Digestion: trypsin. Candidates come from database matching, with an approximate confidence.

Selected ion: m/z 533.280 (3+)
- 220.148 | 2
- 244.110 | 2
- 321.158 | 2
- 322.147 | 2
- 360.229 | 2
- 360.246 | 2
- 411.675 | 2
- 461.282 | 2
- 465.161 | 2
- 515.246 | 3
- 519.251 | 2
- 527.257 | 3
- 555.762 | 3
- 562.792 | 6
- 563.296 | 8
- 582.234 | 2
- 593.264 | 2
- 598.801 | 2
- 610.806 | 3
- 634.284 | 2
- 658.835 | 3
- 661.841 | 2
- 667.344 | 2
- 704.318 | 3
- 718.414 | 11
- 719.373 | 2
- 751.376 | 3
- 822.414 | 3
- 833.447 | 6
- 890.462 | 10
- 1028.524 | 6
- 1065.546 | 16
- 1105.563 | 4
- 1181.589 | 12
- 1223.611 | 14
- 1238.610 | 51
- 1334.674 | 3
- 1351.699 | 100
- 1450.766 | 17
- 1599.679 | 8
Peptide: FVIGGPHGDSGLTGRK - firm, 99%
Mods: none; Theoretical neutral mass: 1596.8372 Da; Intensity explained: 71%; Bond coverage: 10 of 15; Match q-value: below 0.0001; Measured neutral mass: 1596.818 Da; Order taken from the database: P6-H7, S10-L12, G14-K16
What each peak is: y4 = 461.28, y7 = 718.41, y8 = 833.45, y9 = 890.46, y11(2+) = 562.79, y12 = 1181.59, y14 = 1351.70, y15 = 1450.77, b3 = 360.23, b13 = 1238.61, y14-17 = 1334.67, y14-18(2+) = 667.34, b13-18(2+) = 610.81, y11(2+) iso1 = 563.30